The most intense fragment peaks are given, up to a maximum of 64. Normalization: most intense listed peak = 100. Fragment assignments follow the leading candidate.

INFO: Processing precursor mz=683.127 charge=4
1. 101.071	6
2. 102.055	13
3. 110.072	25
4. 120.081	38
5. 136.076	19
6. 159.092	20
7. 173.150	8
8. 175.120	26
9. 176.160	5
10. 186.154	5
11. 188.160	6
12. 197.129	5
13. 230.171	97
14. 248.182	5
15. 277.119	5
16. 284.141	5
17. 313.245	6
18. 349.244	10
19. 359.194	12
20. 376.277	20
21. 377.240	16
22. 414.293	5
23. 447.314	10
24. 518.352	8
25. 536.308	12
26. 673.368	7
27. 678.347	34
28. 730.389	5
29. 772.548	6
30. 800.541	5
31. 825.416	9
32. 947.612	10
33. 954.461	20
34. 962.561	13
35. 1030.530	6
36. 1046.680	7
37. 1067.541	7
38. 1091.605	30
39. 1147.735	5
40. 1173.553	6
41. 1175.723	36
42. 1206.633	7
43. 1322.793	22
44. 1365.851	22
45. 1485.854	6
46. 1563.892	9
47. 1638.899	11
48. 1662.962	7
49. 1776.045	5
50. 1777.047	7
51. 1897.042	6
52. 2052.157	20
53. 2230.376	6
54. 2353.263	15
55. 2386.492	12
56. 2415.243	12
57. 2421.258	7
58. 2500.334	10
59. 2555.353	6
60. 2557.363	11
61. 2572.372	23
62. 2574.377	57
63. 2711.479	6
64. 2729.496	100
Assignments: 101.071 imm Q; 102.055 imm E; 120.081 imm F; 159.092 imm W; 175.120 y1; 230.171 tag ion; 349.244 a1; 377.240 b1; 678.347 b3; 825.416 b4; 954.461 b5; 962.561 y6; 1067.541 b6; 1091.605 y7; 1206.633 y8; 1563.892 y9; 1638.899 b9; 1662.962 y10; 1776.045 y11; 1777.047 y11+i; 2052.157 y13; 2353.263 y15; 2729.496 p
ID: (tmt)-FWDFELVK(tmt)DENSTQK(tmt)R [firm]
PTMs: a TMT 6/10/11-plex tag on the N-terminus, a TMT 6/10/11-plex tag on K8 and a TMT 6/10/11-plex tag on K15 | Calculated mass: 2728.4793 Da | Protein: WD repeat-containing protein 3 (WDR3, Q9UNX4) | Location: 522-537 | Neutral mass: 2728.479 Da | Order not fixed by the main ion series: W2-D3, N11-K15

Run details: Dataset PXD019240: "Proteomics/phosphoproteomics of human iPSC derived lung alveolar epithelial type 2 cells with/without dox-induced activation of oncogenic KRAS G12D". Sampled organism(s): Homo sapiens. Conditions of this sample: strain: iPSC line with NKX2-1 GFP and SFTPC tdTomato reporters; material: iPSC-derived alveolar epithelial type 2 cells; genotype: doxycycline-inducible KRAS G12D in AAVS1; extract: whole proteome; tmt mix: doxycycline vs vehicle. Peptides were generated by digestion with trypsin. The mass spectrometer was Q Exactive HF-X. Peaks come from MaxQuant's processed lists, in which most multiply charged fragments are given as 1+.